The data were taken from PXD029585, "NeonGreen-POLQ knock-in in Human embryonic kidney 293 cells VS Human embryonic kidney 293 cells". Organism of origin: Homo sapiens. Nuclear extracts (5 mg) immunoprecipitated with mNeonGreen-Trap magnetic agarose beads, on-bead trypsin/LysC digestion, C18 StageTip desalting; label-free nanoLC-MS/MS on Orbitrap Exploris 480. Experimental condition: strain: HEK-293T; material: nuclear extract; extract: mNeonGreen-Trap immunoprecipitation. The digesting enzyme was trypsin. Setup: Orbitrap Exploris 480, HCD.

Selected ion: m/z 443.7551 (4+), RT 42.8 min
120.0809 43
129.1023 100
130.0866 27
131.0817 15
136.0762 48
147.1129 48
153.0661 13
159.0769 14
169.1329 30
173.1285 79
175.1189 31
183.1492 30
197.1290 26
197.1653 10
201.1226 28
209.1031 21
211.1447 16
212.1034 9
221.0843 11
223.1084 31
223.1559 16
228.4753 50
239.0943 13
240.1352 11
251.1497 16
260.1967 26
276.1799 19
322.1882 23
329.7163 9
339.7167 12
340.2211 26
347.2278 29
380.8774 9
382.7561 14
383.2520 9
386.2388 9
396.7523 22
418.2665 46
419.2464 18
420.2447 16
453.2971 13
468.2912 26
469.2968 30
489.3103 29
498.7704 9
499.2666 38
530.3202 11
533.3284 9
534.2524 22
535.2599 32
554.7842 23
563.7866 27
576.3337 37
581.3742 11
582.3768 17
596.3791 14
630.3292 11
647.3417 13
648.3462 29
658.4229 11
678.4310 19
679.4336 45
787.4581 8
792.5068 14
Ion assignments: 129.10 y_1-H2O | 130.09 y_1-NH3 | 147.11 y_1 | 201.12 y_4-NH3^2 | 240.14 b_2-H2O | 260.20 y_2 | 347.23 y_3 | 386.24 b_3 | 396.75 b_7^2 | 418.27 y_4 | 453.30 b_8^2 | 489.31 y_5 | 576.33 y_6 | 596.38 b_5 | 792.51 b_7
Putative peptide: KEKPLPVICSTSAASLK, probability 99%
Molecular formula: C78H138N20O24S | Calculated mass: 1770.9914 Da | Precursor error: -0.0 ppm | Bond coverage: 10 of 16 | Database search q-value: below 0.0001 | Residues whose order the peaks leave open: K1-K3, P4-L5, P6-V7, C9-T11
Another precursor seems to contribute: KFEEIPIAHIK, 3+, precursor 442.26. Ions: 468.29 y_4 | 534.25 b_4 | 581.37 y_5 | 647.34 b_5 | 678.43 y_6